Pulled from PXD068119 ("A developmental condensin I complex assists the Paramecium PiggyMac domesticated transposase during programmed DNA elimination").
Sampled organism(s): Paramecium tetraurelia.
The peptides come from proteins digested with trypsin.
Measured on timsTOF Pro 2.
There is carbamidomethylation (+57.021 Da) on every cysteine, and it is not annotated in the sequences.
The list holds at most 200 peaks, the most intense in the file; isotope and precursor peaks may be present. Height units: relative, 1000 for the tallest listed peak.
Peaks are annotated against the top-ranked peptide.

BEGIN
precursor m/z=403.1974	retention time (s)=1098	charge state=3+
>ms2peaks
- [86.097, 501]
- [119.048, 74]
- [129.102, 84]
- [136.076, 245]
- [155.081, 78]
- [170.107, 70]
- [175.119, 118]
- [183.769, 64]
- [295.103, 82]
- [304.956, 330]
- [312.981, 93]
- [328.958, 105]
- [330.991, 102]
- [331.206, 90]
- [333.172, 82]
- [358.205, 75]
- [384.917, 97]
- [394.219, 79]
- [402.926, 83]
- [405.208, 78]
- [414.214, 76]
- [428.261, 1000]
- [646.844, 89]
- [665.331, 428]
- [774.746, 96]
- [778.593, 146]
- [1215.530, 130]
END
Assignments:
imm L/I 86.097
y5 665.331
imm Y 136.076
y1 175.119
y5(2+) 333.172
y3 405.208
b3 414.214
Best match: YIHEM(+15.99)LTER
Match probability: 90%
Backbone bonds with an ion: 4 of 8
From protein: Ribosomal protein (GSPATT00038894001, A0CRX7)
Observed mass: 1206.570 Da
Residues whose order the peaks leave open: Y1-H3, M5-L6, T7-E8